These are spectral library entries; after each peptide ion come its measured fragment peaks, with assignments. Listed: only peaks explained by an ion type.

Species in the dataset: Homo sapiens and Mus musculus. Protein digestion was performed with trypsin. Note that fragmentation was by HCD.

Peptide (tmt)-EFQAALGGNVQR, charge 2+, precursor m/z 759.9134
158.092	9	y1-NH3
175.119	62	y1
228.134	5	int(VQ)
229.093	7	int(GGN)
230.170	100	whole tag
276.134	7	int(FQ)
286.151	19	y2-NH3
303.177	9	y2
328.162	6	int(GGNV)
331.218	40	a1
359.213	61	b1
385.220	5	y3-NH3
478.286	13	a2
499.262	10	y4-NH3
506.281	25	b2
573.312	6	y5
606.345	12	a3
630.332	18	y6
634.340	45	b3
677.378	8	a4
705.375	42	b4
743.414	14	y7
750.908	7	precursor-H2O^2
751.396	13	precursor-NH3^2
776.413	58	b5
814.449	18	y8
885.488	25	y9
889.495	18	b6
946.515	8	b7
996.522	6	y10-NH3
1013.548	18	y10
1117.580	22	b9
1160.613	37	y11
Probability correct: 99%